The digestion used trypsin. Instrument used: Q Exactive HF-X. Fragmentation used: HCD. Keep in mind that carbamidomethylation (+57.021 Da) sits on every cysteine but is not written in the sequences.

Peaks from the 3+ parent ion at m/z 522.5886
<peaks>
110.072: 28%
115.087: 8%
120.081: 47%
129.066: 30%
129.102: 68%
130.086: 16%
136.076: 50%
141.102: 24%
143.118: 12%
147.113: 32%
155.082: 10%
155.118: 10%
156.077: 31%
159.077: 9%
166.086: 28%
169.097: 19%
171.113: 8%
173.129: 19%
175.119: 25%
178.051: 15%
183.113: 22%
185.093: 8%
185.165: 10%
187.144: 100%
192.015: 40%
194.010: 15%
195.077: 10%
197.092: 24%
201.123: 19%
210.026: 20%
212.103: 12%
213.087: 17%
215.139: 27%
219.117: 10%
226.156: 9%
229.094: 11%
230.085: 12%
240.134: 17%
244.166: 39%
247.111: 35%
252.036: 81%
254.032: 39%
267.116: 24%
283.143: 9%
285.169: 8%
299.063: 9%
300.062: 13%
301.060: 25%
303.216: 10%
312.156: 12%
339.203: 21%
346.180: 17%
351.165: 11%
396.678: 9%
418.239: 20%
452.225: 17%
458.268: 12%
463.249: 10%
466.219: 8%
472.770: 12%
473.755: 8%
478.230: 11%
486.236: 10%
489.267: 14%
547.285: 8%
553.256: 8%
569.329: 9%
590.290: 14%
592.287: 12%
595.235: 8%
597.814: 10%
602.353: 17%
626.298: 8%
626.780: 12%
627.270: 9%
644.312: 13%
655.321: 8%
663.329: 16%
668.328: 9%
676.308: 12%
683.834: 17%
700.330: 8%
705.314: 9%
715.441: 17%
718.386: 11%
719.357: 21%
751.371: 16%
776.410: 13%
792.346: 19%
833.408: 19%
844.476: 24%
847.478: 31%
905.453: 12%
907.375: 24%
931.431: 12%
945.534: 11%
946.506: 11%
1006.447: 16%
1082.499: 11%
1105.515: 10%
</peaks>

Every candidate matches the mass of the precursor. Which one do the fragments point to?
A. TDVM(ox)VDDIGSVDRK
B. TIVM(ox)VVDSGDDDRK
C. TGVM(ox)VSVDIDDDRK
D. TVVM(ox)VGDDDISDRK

TIVM(ox)VVDSGDDDRK, candidate B. Matches among the b and y ions: 3 for A, 13 for B, 4 for C and 4 for D.

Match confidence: 0.98
Matched peaks: 147.11 [y1+] | 303.22 [y2+] | 418.24 [y3+] | 705.31 [y6+] | 792.35 [y7+] | 396.68 [y7++] | 907.38 [y8+] | 1006.45 [y9+] | 1105.52 [y10+] | 553.26 [y10++] | 626.78 [y11++] | 676.31 [y12++] | 215.14 [b2+] | 129.10 [y1-H2O+] | 130.09 [y1-NH3+] | 644.31 [y12-CH4SO++] | 187.14 [a2+]